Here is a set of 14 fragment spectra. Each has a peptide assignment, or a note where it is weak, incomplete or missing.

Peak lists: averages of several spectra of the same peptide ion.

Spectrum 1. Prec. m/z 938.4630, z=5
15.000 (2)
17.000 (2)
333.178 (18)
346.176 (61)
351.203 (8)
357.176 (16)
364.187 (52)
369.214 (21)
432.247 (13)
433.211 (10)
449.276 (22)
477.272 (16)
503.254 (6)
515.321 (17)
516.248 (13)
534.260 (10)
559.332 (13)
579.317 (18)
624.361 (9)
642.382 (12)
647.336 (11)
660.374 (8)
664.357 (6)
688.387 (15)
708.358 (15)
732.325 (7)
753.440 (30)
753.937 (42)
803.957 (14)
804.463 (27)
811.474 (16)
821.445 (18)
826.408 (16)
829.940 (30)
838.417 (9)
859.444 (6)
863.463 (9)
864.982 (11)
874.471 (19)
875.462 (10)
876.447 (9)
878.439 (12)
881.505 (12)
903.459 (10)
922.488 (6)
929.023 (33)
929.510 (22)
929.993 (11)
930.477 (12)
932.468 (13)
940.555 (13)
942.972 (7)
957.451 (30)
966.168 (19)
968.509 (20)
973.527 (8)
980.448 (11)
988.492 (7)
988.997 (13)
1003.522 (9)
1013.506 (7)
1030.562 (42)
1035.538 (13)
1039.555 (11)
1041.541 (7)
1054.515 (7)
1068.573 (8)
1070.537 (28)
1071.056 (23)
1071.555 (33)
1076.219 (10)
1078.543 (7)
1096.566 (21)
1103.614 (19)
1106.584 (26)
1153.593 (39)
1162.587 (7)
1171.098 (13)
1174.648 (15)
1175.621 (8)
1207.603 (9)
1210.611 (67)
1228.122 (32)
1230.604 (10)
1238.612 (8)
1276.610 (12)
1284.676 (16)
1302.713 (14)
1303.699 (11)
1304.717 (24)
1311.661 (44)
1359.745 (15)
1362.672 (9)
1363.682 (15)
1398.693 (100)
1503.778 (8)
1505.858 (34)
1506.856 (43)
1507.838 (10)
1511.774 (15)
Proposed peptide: LRGEPSEGMLC(cam)SFSELGISDDHSGIIELPADAPIGTDIREYLK - tentative
Marked peaks: {"y12++": 688.387, "y6-NH3+": 804.463, "y15-NH3++": 821.445, "b8+": 826.408, "y15++": 829.940, "b9+": 957.451, "y28+++": 1003.522, "b10+": 1070.537, "b10+ M+1": 1071.555, "y32+++": 1153.593, "y11+": 1304.717}

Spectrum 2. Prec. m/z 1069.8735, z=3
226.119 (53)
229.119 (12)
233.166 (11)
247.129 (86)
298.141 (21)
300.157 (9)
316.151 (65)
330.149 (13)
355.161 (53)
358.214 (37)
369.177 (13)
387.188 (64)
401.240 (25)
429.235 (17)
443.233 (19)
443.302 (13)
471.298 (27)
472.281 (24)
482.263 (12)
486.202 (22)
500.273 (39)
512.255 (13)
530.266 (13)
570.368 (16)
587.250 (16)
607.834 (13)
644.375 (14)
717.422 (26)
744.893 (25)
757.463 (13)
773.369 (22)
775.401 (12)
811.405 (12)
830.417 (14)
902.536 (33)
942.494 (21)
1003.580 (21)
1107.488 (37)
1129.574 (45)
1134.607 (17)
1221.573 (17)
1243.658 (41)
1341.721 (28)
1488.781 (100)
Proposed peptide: LSDIAPTMLSLM(ox)GMEIPQEMTGKPLFIVE - tentative; LSDIAPTMLSLMGM(ox)EIPQEMTGKPLFIVE - tentative
Marked peaks under the best match: {"internal-PQ": 226.119, "y2-H2O+": 229.119, "y2+": 247.129, "b3-H2O+": 298.141, "internal-DIA": 300.157, "b3+": 316.151, "internal-PTM": 330.149, "internal-PQE": 355.161, "internal-PLF": 358.214, "internal-SDIA": 387.188, "a4+": 401.240, "b4+": 429.235, "internal-PTML": 443.233, "internal-PLFI": 471.298, "a5+": 472.281, "b5-H2O+": 482.263, "internal-PQEM": 486.202, "b5+": 500.273, "internal-PTMLS": 530.266, "internal-PLFIV": 570.368, "internal-PQEMT": 587.250, "y6+": 717.422, "y13++": 744.893, "b8-H2O+": 811.405, "y8+": 902.536, "b9+": 942.494, "y9+": 1003.580, "y13+": 1488.781}

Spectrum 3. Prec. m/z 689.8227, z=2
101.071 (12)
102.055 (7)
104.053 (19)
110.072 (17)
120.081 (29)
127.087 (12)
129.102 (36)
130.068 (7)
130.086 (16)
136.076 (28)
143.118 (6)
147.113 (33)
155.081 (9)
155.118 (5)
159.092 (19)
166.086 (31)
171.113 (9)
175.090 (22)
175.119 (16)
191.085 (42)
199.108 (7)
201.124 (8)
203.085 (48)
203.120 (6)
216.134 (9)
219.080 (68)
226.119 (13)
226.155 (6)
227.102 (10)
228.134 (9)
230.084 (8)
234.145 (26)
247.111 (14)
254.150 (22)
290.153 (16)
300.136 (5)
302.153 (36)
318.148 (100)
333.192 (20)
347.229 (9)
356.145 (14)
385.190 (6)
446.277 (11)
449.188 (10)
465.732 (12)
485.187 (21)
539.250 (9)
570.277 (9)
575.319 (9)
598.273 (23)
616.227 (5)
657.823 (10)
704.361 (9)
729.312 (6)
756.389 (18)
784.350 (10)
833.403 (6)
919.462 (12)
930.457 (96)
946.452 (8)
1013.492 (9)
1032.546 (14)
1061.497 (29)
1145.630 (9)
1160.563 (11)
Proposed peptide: M(ox)AVMPEEELWK - confident
Mods: oxidation on M1
Theoretical neutral mass: 1377.6309 Da
Residues the ladder does not order: M1-A2
Marked peaks: {"imm E": 102.055, "imm M": 104.053, "y1-H2O+": 129.102, "y1-NH3+": 130.086, "internal-AV-CO": 143.118, "y1+": 147.113, "b2-CH4SO+": 155.081, "imm W": 159.092, "internal-AV": 171.113, "a2+": 191.085, "internal-PE-CO": 199.108, "b2+": 219.080, "internal-PE": 227.102, "b3-CH4SO+": 254.150, "a3+": 290.153, "b3-H2O+": 300.136, "internal-AVM": 302.153, "b3+": 318.148, "y2+": 333.192, "internal-PEE": 356.145, "b4-CH4SO+": 385.190, "y3+": 446.277, "b4+": 449.188, "y7++": 465.732, "internal-PEEE": 485.187, "y4+": 575.319, "internal-PEEEL": 598.273, "prec-CH4SO++": 657.823, "y5+": 704.361, "internal-PEEELW": 784.350, "y6+": 833.403, "y7+": 930.457, "y8+": 1061.497, "y9+": 1160.563}

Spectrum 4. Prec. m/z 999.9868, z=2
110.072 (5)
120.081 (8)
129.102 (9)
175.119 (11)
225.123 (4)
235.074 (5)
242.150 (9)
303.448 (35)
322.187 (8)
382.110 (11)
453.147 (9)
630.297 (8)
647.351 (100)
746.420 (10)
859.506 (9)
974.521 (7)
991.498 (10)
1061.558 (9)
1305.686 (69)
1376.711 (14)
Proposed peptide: LQSM(ox)M(ox)APFSDLVPEVFR - confident
Mods: oxidation on M4 and oxidation on M5
Theoretical neutral mass: 1997.9591 Da
Residues the ladder does not order: L1-Q2, S3-M5, P7-F8, P13-V15
Marked peaks: {"imm F": 120.081, "y1+": 175.119, "b2-NH3+": 225.123, "internal-SM(ox)": 235.074, "b2+": 242.150, "y2+": 322.187, "internal-SM(ox)M(ox)": 382.110, "internal-SM(ox)M(ox)A": 453.147, "b6-CH4SO+": 630.297, "y5+": 647.351, "y6+": 746.420, "y7+": 859.506, "y8+": 974.521, "y9+": 1061.558, "y11+": 1305.686, "y12+": 1376.711}

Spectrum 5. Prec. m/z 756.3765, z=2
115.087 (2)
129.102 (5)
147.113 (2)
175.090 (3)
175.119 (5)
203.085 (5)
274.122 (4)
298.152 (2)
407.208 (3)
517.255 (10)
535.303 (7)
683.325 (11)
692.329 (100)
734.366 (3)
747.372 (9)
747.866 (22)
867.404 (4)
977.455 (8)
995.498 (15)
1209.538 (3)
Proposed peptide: MAASRPYAETMRK - confident
Mods: none
Theoretical neutral mass: 1510.7385 Da
Residues the ladder does not order: M1-A2, S4-R5, P6-E9, T10-M11
Marked peaks: {"y1-H2O+": 129.102, "y1+": 147.113, "a2+": 175.090, "b2+": 203.085, "b3+": 274.122, "b5+": 517.255, "y4+": 535.303, "b12++": 683.325, "prec-H2O++": 747.372, "prec-NH3++": 747.866, "b9+": 977.455, "y8+": 995.498, "b11+": 1209.538}

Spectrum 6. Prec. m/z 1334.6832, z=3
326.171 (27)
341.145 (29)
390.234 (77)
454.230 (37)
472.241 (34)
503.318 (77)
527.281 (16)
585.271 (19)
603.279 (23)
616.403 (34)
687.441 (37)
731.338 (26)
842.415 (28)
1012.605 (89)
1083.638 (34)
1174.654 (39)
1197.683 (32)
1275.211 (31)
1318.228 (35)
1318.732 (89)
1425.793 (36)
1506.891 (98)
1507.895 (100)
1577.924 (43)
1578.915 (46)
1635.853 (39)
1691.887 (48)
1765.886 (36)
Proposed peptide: LTAGEMQGGC(cam)FTISSIGGLGTTHFAPIVN(deam)APEVAILGVSK - fairly confident
Mods: carbamidomethylation on C10 and deamidation on N29
Theoretical neutral mass: 4001.0278 Da
Residues the ladder does not order: L1-E5, G8-F11, T12-I13, S15-F24, P26-N29, P31-V33, G37-K40
Marked peaks: {"internal-PEV": 326.171, "y4+": 390.234, "b5-H2O+": 454.230, "b5+": 472.241, "y5+": 503.318, "b6-H2O+": 585.271, "b6+": 603.279, "y6+": 616.403, "y7+": 687.441, "b7+": 731.338, "y10+": 1012.605, "y11+": 1083.638, "y26++": 1275.211, "y27++": 1318.732, "y29++": 1425.793, "y15+": 1507.895, "y16+": 1578.915, "y34-NH3++": 1691.887, "y35++": 1765.886}

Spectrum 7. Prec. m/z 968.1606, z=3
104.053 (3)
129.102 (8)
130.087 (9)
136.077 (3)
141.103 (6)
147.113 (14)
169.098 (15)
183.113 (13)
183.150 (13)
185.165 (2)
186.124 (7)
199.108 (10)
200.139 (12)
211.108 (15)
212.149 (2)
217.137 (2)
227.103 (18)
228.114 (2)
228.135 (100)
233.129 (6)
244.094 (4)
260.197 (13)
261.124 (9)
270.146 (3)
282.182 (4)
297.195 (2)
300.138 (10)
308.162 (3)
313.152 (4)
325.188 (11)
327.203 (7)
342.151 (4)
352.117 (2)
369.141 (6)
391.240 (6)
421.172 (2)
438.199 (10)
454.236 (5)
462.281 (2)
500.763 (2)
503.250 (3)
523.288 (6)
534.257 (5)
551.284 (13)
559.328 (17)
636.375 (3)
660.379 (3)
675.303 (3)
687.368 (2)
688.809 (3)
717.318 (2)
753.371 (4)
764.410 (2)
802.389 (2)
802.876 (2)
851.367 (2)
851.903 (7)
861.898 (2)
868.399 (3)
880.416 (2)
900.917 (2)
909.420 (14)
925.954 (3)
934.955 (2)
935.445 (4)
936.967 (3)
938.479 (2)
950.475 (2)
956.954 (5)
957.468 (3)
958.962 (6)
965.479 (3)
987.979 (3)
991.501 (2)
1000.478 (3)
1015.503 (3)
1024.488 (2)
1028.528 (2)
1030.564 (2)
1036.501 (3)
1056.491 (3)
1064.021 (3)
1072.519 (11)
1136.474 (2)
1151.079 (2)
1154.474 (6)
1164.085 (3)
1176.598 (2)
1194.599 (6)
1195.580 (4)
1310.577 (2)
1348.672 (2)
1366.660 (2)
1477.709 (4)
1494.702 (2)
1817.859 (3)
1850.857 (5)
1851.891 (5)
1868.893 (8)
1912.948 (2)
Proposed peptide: LNVPENPIIPYIEGDGIGVDVTPAMLK with a potassium ion in place of a proton (+37.956 Da) (unlocalised) - fairly confident
Marked peaks: {"imm M": 104.053, "y1-H2O+": 129.102, "y1-NH3+": 130.087, "imm Y": 136.077, "y1+": 147.113, "a2+": 200.139, "b2-NH3+": 211.108, "b2+": 228.135, "y2+": 260.197, "internal-TPA": 270.146, "internal-PAM": 300.138, "internal-NPI": 325.188, "b3+": 327.203, "y3+": 391.240, "internal-PENP": 438.199, "internal-ENPI": 454.236, "y4+": 462.281, "internal-PYIE": 503.250, "internal-PENPI": 551.284, "y5+": 559.328, "y6+": 660.379, "b7+": 764.410, "y18++": 956.954, "y18++ M+1": 957.468, "y10+": 1030.564, "y18+": 1912.948}

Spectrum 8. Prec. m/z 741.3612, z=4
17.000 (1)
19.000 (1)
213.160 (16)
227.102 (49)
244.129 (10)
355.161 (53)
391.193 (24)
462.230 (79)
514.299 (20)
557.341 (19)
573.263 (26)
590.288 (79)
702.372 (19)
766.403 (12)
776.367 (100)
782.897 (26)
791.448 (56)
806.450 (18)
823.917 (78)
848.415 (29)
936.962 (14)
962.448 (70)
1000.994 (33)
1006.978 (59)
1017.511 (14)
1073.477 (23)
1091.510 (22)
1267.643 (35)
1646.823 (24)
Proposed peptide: LTVSRPHPLWSEQDPEQWWQATDR - fairly confident
Mods: none
Theoretical neutral mass: 2961.4158 Da
Residues the ladder does not order: L1-R5, P6-H7, P8-E12, P15-E16, T22-R24
Marked peaks: {"internal-PE": 227.102, "internal-PEQ": 355.161, "y3+": 391.193, "y4+": 462.230, "b5+": 557.341, "y5-NH3+": 573.263, "y5+": 590.288, "b12++": 702.372, "b13++": 766.403, "y6+": 776.367, "b7+": 791.448, "b14++": 823.917, "b16++": 936.962, "y7+": 962.448, "b17++": 1000.994, "y8-NH3+": 1073.477, "b14+": 1646.823}

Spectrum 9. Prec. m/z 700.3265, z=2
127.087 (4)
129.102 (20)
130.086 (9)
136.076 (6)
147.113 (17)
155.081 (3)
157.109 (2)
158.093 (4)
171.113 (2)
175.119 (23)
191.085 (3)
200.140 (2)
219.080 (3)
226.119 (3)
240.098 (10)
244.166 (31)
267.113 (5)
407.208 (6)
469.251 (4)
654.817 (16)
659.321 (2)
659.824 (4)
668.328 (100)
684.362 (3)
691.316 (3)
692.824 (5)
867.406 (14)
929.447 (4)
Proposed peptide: M(ox)AASRPYAETMR - fairly confident
Mods: oxidation on M1
Theoretical neutral mass: 1398.6384 Da
Residues the ladder does not order: M1-A2, A3-R5, P6-E9, T10-M11
Marked peaks: {"imm Y": 136.076, "b2-CH4SO+": 155.081, "y1-H2O+": 157.109, "y1-NH3+": 158.093, "y1+": 175.119, "a2+": 191.085, "b2+": 219.080, "b3-CH4SO+": 226.119, "y3+": 407.208, "b5-CH4SO+": 469.251, "prec-CH4SO++": 668.328, "prec-H2O++": 691.316, "y7+": 867.406, "b9-CH4SO+": 929.447}

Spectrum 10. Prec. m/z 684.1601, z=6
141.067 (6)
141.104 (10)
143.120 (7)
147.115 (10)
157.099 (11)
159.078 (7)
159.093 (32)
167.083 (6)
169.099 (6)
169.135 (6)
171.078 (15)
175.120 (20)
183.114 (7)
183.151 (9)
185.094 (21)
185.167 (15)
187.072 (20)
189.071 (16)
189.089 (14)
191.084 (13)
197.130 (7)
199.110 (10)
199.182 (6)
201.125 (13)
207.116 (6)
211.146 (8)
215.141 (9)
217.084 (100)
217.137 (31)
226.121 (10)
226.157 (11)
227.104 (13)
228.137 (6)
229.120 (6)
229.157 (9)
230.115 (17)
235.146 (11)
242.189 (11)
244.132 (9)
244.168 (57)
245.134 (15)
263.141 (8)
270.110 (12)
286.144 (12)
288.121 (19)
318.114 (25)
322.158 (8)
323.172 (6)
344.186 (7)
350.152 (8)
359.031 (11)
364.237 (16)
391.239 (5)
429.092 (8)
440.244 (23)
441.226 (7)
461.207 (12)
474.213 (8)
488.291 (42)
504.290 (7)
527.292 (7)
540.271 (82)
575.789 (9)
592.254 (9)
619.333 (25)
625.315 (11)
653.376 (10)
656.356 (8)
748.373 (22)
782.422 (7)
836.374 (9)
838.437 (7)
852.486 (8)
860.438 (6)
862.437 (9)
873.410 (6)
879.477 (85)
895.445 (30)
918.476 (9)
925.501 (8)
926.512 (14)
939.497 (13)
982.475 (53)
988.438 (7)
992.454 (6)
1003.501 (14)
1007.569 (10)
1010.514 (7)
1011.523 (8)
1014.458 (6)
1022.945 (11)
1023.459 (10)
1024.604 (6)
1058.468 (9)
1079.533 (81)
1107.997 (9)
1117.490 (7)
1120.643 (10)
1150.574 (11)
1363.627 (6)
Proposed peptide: MGEVYWAEYQRDENGIWHGEETEAVLKPEIVHER - fairly confident
Mods: none
Theoretical neutral mass: 4098.9170 Da
Residues the ladder does not order: M1-G2, V4-H18, G19-V25, I30-V31, H32-E33
Marked peaks: {"imm W": 159.093, "y1+": 175.120, "b2+": 189.071, "internal-GEV": 286.144, "b3+": 318.114, "y7++": 440.244, "y3+": 441.226, "y8++": 504.290, "y5+": 653.376, "y6+": 782.422, "y7-NH3+": 862.437, "y7+": 879.477, "y16++": 918.476, "y8+": 1007.569, "y9+": 1120.643}

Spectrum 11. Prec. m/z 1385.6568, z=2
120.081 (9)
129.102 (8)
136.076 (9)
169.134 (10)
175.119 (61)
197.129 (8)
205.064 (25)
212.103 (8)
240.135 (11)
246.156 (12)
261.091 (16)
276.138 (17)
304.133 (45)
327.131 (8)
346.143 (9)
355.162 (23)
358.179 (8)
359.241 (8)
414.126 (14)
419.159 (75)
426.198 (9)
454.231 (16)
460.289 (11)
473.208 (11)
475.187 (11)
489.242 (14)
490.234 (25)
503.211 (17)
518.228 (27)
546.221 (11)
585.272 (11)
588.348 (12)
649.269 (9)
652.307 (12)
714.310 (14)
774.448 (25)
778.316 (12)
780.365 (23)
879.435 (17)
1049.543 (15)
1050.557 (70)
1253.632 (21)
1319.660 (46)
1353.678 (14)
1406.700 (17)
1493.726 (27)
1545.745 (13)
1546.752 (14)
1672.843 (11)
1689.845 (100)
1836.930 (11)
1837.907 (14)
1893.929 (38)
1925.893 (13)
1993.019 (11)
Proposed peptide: M(ox)GVDVMEVGFPVSSPGDFESVQTIAR - confident
Mods: oxidation on M1
Theoretical neutral mass: 2769.2990 Da
Residues the ladder does not order: M1-G2, P11-V12, P15-D17, F18-E19, S20-V21
Marked peaks: {"imm F": 120.081, "internal-PV-CO": 169.134, "y1+": 175.119, "internal-PV": 197.129, "b2+": 205.064, "b3-CH4SO+": 240.135, "y2+": 246.156, "internal-ME": 261.091, "a3+": 276.138, "b3+": 304.133, "internal-DVM": 346.143, "b4-CH4SO+": 355.162, "y3+": 359.241, "b4+": 419.159, "b5-CH4SO+": 454.231, "y4+": 460.289, "internal-DVME": 475.187, "a5+": 490.234, "b5+": 518.228, "internal-PGDFE": 546.221, "b6-CH4SO+": 585.272, "y5+": 588.348, "b6+": 649.269, "b7-CH4SO+": 714.310, "y7+": 774.448, "b7+": 778.316, "y9+": 1050.557, "y12+": 1319.660, "y13+": 1406.700, "y14+": 1493.726, "y16+": 1689.845, "y17+": 1836.930, "y17+ M+1": 1837.907, "y18+": 1893.929, "y19+": 1993.019}

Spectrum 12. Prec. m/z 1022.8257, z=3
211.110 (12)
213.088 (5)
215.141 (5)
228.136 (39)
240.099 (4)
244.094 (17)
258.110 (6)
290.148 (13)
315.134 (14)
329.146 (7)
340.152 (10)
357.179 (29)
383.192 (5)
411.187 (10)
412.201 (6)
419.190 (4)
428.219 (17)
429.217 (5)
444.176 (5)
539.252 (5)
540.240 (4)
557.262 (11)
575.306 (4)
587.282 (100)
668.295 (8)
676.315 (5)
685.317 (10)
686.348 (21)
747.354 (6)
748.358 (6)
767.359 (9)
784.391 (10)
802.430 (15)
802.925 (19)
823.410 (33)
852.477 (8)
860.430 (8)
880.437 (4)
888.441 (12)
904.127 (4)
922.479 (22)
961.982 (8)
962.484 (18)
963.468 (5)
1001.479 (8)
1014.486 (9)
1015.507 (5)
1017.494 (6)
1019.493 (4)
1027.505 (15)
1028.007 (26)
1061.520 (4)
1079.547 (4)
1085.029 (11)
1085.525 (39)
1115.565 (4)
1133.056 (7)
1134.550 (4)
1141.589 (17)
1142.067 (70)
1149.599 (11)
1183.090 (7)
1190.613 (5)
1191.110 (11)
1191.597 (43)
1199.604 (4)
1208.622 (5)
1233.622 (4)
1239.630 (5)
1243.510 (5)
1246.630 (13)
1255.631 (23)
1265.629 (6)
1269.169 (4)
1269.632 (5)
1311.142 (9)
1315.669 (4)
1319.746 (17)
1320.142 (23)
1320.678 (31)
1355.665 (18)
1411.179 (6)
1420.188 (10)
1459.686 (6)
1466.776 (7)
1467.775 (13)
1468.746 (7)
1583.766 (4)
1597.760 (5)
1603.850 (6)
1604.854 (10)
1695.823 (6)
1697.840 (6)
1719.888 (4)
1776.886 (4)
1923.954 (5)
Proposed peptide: LNEAEQVLDMFGDHFGLN(deam)IVHVPAEDR - confident
Mods: deamidation on N18
Theoretical neutral mass: 3065.4553 Da
Residues the ladder does not order: L1-N2, G16-I19, P23-A24, D26-R27
Marked peaks: {"b2-NH3+": 211.110, "b2+": 228.136, "internal-EQ-H2O": 240.099, "internal-NE": 244.094, "internal-EQ": 258.110, "y2+": 290.148, "internal-NEA": 315.134, "internal-AEQ": 329.146, "b3-NH3+": 340.152, "b3+": 357.179, "b4-NH3+": 411.187, "y7++": 412.201, "y3+": 419.190, "b4+": 428.219, "b4+ M+1": 429.217, "internal-NEAE": 444.176, "b5-H2O+": 539.252, "b5-NH3+": 540.240, "b5+": 557.262, "y5+": 587.282, "b6-NH3+": 668.295, "b6+": 685.317, "y6+": 686.348, "b7-NH3+": 767.359, "b7+": 784.391, "y14++": 802.925, "y7+": 823.410, "y15++": 860.430, "b8-NH3+": 880.437, "y8+": 922.479, "y17++": 962.484, "y18-NH3++": 1019.493, "y18++": 1028.007, "y19++": 1085.525, "y20-H2O++": 1133.056, "y20++": 1142.067, "y21-NH3++": 1183.090, "b21++": 1191.110, "y21++": 1191.597, "y11-NH3+": 1246.630, "y22++": 1255.631, "y23-H2O++": 1311.142, "b24-H2O++": 1315.669, "y23++": 1320.142, "y12+": 1320.678, "y24++": 1355.665, "y25-H2O++": 1411.179, "y25++": 1420.188, "y13+": 1467.775, "y14+": 1604.854, "y15+": 1719.888, "y16+": 1776.886, "y17+": 1923.954}

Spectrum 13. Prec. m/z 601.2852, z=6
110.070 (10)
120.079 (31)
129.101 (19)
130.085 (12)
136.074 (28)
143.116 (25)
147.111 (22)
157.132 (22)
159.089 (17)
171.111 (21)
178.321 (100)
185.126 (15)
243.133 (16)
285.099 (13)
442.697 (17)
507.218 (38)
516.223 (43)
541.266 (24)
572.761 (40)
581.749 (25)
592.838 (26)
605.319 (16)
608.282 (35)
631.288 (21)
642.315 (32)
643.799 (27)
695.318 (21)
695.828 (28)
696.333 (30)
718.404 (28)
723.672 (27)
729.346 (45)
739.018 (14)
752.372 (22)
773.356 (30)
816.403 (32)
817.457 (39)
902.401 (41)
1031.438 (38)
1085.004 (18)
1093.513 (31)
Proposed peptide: M(ox)HQFDKVEMVQIVRPEDSMAALEEMTGHAEK - leaning; MHQFDKVEM(ox)VQIVRPEDSMAALEEMTGHAEK - doubtful
Marked peaks under the best match: {"imm H": 110.070, "imm F": 120.079, "y1-H2O+": 129.101, "y1-NH3+": 130.085, "y1+": 147.111, "internal-AL-CO": 157.132, "internal-AL": 185.126, "internal-LE": 243.133, "b2+": 285.099, "b7-H2O++": 442.697, "b8-H2O++": 507.218, "b8++": 516.223, "y5+": 541.266, "y10++": 572.761, "b9++": 581.749, "y11++": 608.282, "b10++": 631.288, "y6+": 642.315, "y12++": 643.799, "b11++": 695.318, "b11++ M+1": 695.828, "b11++ M+2": 696.333, "b18+++": 729.346, "y7+": 773.356, "b7+": 902.401, "b8+": 1031.438, "b18-NH3++": 1085.004, "b18++": 1093.513}

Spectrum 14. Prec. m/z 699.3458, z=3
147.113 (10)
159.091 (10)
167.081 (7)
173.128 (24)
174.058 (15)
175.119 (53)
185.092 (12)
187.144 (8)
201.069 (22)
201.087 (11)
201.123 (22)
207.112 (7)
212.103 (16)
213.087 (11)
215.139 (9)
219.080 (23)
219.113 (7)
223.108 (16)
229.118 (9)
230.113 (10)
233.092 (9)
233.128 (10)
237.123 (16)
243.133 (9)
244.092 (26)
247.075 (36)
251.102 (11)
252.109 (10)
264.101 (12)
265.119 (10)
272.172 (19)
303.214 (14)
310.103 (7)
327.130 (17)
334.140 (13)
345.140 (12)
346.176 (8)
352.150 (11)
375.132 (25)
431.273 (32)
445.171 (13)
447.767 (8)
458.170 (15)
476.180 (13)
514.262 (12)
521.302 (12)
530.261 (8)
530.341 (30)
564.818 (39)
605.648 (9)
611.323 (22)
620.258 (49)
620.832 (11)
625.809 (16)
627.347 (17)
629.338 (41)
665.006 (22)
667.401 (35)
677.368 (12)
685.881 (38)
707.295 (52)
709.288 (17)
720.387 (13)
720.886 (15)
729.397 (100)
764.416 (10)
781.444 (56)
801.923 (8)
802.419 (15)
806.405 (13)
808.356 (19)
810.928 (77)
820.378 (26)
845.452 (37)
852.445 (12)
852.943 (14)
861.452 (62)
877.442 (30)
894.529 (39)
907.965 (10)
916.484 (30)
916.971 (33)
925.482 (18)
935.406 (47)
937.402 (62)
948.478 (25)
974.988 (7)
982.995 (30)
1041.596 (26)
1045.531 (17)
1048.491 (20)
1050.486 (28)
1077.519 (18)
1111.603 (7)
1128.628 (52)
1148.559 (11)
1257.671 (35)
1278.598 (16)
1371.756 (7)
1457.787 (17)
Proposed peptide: MDQTYSLESFLNHVQKR - confident
Mods: none
Theoretical neutral mass: 2095.0157 Da
Residues the ladder does not order: none
Marked peaks: {"internal-SL-CO": 173.128, "y1+": 175.119, "internal-SL": 201.123, "internal-QT-H2O": 212.103, "internal-LE-CO": 215.139, "a2+": 219.080, "internal-YS-CO": 223.108, "internal-QT": 230.113, "internal-YS-H2O": 233.092, "internal-TY-CO": 237.123, "internal-LE": 243.133, "internal-DQ": 244.092, "b2+": 247.075, "internal-YS": 251.102, "internal-NH": 252.109, "internal-TY": 265.119, "y2+": 303.214, "internal-DQT-H2O": 327.130, "internal-TYS-H2O": 334.140, "internal-DQT": 345.140, "internal-TYS": 352.150, "b3+": 375.132, "y3+": 431.273, "y7++": 447.767, "b4-H2O+": 458.170, "b4+": 476.180, "y8++": 521.302, "y4+": 530.341, "y9++": 564.818, "y10-NH3++": 620.832, "y10++": 629.338, "y5+": 667.401, "y11-NH3++": 677.368, "y11++": 685.881, "y12-H2O++": 720.387, "y12-NH3++": 720.886, "y12++": 729.397, "y6-NH3+": 764.416, "y6+": 781.444, "y13-H2O++": 801.923, "y13-NH3++": 802.419, "y13++": 810.928, "y14-H2O++": 852.445, "y14-NH3++": 852.943, "y14++": 861.452, "y7+": 894.529, "y15-H2O++": 916.484, "y15-NH3++": 916.971, "y15++": 925.482, "y16++": 982.995, "y8+": 1041.596, "y9-NH3+": 1111.603, "y9+": 1128.628, "y10+": 1257.671, "y12+": 1457.787}

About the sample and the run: The specimen is from Escherichia coli. Fragmented using HCD.